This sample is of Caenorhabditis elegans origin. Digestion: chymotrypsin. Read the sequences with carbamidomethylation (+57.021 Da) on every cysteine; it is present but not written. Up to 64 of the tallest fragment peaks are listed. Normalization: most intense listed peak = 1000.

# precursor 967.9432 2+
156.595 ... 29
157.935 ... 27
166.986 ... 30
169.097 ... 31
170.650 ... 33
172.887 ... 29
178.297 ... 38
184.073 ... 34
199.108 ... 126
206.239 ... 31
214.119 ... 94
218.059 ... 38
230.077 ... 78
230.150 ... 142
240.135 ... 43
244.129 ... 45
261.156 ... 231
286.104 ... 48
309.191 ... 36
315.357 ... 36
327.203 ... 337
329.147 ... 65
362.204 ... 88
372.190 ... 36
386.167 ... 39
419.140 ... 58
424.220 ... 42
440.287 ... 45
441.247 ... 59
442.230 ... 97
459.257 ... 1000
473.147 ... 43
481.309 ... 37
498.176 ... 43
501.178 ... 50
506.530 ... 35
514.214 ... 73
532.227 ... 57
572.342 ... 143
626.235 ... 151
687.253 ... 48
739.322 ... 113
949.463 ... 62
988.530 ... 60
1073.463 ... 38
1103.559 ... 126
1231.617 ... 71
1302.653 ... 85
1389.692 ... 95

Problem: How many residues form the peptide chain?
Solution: It contains 18 residues.

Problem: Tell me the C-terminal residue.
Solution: Asparagine, i.e. N.

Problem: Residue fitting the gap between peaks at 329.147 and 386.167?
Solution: The step is 57.020; glycine (G) has residue mass 57.021 and matches it.

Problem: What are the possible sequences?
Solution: VNDGCSAQDSESLLPTKN
Assignment confidence: confident, 99%
Other candidates: none close

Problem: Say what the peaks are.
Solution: 199.11 (internal-PT), 214.12 (b2), 218.06 (internal-GC), 230.08 (internal-ND), 230.15 (internal-TK), 244.13 (y2-NH3), 261.16 (y2), 309.19 (internal-PTK-H2O), 327.20 (internal-PTK), 329.15 (b3), 362.20 (y3), 386.17 (b4), 419.14 (internal-DSES), 440.29 (internal-LPTK), 441.25 (y4-H2O), 442.23 (y4-NH3), 459.26 (y4), 572.34 (y5), 988.53 (y9), 1103.56 (y10), 1231.62 (y11), 1302.65 (y12), 1389.69 (y13)

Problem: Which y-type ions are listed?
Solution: y2, y3, y4, y5, y9, y10, y11, y12 and y13.

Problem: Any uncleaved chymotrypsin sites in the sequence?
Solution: 1, on the C-terminal side of L13.

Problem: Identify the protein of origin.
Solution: Transmembrane protein (CELE_W05F2.3, Q9TYT8), residues 190 to 207.

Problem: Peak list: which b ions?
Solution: b2, b3 and b4.